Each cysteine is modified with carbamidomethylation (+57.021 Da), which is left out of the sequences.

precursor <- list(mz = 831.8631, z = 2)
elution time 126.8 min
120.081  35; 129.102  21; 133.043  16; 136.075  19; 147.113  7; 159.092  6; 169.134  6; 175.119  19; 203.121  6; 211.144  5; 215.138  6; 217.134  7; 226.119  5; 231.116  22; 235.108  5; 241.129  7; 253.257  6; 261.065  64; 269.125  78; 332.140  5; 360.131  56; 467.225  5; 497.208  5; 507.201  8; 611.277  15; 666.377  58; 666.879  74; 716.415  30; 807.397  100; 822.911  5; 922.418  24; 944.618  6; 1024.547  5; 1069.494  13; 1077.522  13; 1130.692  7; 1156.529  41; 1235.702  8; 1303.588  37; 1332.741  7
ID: [Carbamyl]-GCVFSFDPVGSYER (0.90)
Mods: carbamylation on the N-terminus | Monoisotopic mass: 1661.7144 Da | Stretches of unproven order: G1-C2, P8-V9, G10-S11, Y12-E13
Peak identities: 120.081 (immonium F); 133.043 (immonium C(cam)); 136.075 (immonium Y); 175.119 (y1); 235.108 (internal FS); 261.065 (b2); 332.140 (a3); 360.131 (b3); 467.225 (y3); 507.201 (b4); 611.277 (y5); 807.397 (y7); 922.418 (y8); 1069.494 (y9); 1156.529 (y10); 1303.588 (y11)

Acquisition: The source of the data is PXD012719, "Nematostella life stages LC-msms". Sample organism: Nematostella vectensis. Cleaved with trypsin. Fragmentation by HCD; spectra measured on Q Exactive.